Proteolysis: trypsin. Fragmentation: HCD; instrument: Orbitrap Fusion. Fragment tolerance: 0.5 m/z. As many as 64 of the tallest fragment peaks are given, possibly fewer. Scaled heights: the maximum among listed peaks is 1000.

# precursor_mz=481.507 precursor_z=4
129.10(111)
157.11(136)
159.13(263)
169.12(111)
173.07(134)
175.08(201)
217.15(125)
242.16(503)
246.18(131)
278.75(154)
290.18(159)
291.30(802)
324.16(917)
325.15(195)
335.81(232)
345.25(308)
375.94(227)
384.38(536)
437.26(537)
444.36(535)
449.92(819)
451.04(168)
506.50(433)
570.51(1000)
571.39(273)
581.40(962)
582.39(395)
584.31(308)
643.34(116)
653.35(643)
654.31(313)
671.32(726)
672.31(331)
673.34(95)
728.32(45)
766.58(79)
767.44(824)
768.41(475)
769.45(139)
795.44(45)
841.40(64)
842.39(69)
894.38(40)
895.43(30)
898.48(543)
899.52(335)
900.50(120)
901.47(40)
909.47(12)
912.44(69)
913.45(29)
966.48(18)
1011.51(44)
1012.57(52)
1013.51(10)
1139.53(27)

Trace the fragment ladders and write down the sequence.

Since the precursor at m/z 481.507 has charge 4+, its neutral mass is 1921.999 Da.

y series from the C-terminal end, starting value H2O + H+ (19.018):
y1 175.08: +156.06 = R
y2 246.18: +71.10 = A
y3 345.25: +99.07 = V
y4 444.36: +99.11 = V
y5 581.40: +137.04 = H
y6 767.44: +186.04 = W
y7 898.48: +131.04 = M
y8 1011.51: +113.03 = L/I
y(n) 1139.53: +128.02 = a gap that could be K/Q, or A + G
Mass difference, last y ion to MH+: 783.48 = unidentified residues

b ladder as read from the N-terminus, with a proton (1.007) as the base:
b(n) 324.16: +323.15 = a gap that could be H + W
b(n) 437.26: +113.10 = L/I
b(n) 584.31: +147.05 = F
b(n) 671.32: +87.01 = S
b(n) 841.40: +170.08 = a gap that could be A + V, or G + L/I
b(n) 912.44: +71.04 = A

b 671.32 plus y 1139.53 differs from the neutral mass plus two protons by 113.16 = L/I
b 841.40 plus y 1139.53 differs from the neutral mass plus two protons by 56.92 = G

These singly charged ions give only part of the sequence: {323.15}LFSLGALMWHVVAR. Any L could be I.

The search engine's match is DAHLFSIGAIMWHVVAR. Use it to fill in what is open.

323.15 = DAH (calculated 323.123)
Calculated mass 1921.999 Da; observed 1921.999 Da.

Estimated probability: 99%
Annotated peaks:
ion	m/z
y1-H2O	157.11
Imm-W	159.13
b2-H2O	169.12
y3++	173.07
y1	175.08
y2	246.18
y5++	291.30
b3	324.16
y3	345.25
y6++	384.38
b4	437.26
y4	444.36
y7++	449.92
y8++	506.50
y10++	570.51
y5	581.40
y5 iso1	582.39
b5	584.31
a6	643.34
b6-H2O	653.35
b6-H2O iso1	654.31
b6	671.32
b6 iso1	672.31
y6	767.44
y6 iso1	768.41
b8	841.40
b9-H2O	894.38
y7	898.48
y7 iso1	899.52
b9	912.44
b9 iso1	913.45
y8	1011.51
y10	1139.53